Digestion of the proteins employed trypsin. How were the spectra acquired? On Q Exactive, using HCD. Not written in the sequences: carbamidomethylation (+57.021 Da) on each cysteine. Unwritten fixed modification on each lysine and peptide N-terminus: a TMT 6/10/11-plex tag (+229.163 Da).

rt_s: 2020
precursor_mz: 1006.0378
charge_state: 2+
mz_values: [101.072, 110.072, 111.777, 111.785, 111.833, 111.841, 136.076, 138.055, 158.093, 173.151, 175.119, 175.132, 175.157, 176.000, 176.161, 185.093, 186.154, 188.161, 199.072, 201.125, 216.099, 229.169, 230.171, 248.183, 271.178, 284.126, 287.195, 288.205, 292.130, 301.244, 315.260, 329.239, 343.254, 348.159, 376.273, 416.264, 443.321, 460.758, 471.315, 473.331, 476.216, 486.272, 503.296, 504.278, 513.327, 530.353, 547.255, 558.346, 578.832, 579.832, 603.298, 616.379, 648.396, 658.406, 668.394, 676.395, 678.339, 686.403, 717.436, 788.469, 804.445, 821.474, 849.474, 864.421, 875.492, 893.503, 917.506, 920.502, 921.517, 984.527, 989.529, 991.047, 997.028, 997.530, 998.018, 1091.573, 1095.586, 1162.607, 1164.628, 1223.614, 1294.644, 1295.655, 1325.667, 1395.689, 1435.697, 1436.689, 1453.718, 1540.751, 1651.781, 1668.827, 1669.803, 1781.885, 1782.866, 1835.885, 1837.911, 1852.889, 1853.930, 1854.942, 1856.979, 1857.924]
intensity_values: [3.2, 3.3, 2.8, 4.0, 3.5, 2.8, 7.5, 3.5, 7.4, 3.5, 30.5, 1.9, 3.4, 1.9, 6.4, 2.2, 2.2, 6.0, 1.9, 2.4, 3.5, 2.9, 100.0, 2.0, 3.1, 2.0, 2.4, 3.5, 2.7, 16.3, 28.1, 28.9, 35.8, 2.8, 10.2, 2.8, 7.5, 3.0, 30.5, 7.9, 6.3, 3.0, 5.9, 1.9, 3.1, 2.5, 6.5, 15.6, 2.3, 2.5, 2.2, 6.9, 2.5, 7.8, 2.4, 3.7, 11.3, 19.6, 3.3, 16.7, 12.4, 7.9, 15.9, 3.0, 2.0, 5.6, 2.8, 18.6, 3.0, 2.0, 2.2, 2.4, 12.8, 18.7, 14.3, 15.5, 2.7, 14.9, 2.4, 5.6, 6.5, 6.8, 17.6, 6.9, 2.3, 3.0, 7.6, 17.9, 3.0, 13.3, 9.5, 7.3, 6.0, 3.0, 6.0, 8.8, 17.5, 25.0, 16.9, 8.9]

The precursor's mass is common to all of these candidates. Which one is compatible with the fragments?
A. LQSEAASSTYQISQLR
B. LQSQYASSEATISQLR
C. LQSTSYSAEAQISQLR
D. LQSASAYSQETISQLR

B

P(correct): 99%
Ions assigned: Imm-Q at 101.072 | Imm-Y at 136.076 | y1-NH3 at 158.093 | y1 at 175.119 | internal IS at 201.125 | internal QS at 216.099 | whole tag at 230.171 | y2-NH3 at 271.178 | y2 at 288.205 | internal QY at 292.130 | a1 at 315.260 | b1 at 343.254 | y3 at 416.264 | a2 at 443.321 | b2 at 471.315 | y4-NH3 at 486.272 | y4 at 503.296 | a3 at 530.353 | b3 at 558.346 | y5 at 616.379 | a4 at 658.406 | b4-H2O at 668.394 | b4 at 686.403 | y6 at 717.436 | y7 at 788.469 | a5 at 821.474 | b5 at 849.474 | y8 at 917.506 | b6 at 920.502 | b7-H2O at 989.529 | parent-H2O(2+) at 997.028 | parent-NH3(2+) at 997.530 | y10 at 1091.573 | y11 at 1162.607 | b9 at 1223.614 | b10 at 1294.644 | b10 iso1 at 1295.655 | y12 at 1325.667 | b11 at 1395.689 | y13-NH3 at 1436.689 | y13 at 1453.718 | y14 at 1540.751 | y15-NH3 at 1651.781 | y15 at 1668.827